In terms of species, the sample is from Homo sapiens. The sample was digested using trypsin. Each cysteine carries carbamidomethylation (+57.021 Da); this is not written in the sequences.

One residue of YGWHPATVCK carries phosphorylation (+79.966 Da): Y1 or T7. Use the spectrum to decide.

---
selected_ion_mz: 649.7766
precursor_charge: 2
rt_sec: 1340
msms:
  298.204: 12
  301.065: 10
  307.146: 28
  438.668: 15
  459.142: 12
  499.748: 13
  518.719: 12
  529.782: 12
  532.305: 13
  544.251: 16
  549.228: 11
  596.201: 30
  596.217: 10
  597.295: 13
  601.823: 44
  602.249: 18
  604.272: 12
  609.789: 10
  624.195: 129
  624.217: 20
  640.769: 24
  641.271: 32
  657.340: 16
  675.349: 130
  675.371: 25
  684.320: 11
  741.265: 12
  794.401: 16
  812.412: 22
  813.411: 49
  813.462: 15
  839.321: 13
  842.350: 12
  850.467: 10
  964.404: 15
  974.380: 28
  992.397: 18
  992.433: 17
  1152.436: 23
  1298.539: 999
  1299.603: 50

Y1 is the site: Y[Phospho]GWHPATVCK. A fit to b4 at 624.195, y6 at 675.349 and y7 at 812.412 is obtained with Y1 and not with T7.

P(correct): 99%
Matched peaks:
ion	m/z
precursor	1298.539
y6	675.349
b4	624.195
precursor-NH3++	641.271
a4	596.201
b8-H2O	974.380
y2	307.146
precursor-H2O++	640.769
b9	1152.436
y7	812.412
b8	992.397
y6-H2O	657.340
y7-H2O	794.401
a8	964.404
y8++	499.748
a3	459.142